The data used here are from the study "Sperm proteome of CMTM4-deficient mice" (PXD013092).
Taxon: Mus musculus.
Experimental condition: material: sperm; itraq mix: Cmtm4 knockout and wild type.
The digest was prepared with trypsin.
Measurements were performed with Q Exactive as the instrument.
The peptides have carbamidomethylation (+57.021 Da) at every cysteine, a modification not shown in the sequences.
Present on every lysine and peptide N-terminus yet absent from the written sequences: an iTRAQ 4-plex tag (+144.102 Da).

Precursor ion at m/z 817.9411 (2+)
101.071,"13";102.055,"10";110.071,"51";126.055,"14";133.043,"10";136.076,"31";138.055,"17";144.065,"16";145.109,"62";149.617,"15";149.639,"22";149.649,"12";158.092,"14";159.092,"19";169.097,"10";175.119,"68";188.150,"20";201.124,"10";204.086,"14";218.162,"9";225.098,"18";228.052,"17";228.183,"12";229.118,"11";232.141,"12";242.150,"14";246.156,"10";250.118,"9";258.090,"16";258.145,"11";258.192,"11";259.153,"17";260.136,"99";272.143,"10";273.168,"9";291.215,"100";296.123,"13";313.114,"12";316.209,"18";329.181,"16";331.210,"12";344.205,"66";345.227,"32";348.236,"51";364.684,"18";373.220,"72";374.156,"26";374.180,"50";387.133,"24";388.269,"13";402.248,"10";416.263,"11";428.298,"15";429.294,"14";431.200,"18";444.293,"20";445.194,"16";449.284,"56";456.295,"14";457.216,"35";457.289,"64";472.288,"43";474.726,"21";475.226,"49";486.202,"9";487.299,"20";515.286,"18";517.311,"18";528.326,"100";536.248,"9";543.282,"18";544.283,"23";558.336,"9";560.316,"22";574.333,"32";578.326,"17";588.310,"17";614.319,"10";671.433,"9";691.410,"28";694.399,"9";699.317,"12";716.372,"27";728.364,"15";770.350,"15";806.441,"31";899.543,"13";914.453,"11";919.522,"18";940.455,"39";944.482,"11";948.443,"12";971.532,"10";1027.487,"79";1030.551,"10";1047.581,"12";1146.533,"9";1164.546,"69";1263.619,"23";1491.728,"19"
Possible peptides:
1. NDTIQIDLETGK (confidence 99%)
Formula: C64[13C]6H119N17[15N]2O25
Calculated mass: 1633.8767 Da
Matched intensity: 28%
Termini: one end was not made by the enzyme
Residues whose order the peaks leave open: none
Fragment annotation: imm(Q) = 101.071 | imm(E) = 102.055 | tag ion = 145.109 | b1 = 259.153 | y1 = 291.215 | y2-17 = 331.210 | y2 = 348.236 | b2 = 374.180 | y3 = 449.284 | b3-18 = 457.216 | b3 = 475.226 | y8-18^2+ = 515.286 | y4-18 = 560.316 | y4 = 578.326 | b4 = 588.310 | y5 = 691.410 | b5 = 716.372 | y6 = 806.441 | y7 = 919.522 | b7 = 944.482 | y8-17 = 1030.551 | y8 = 1047.581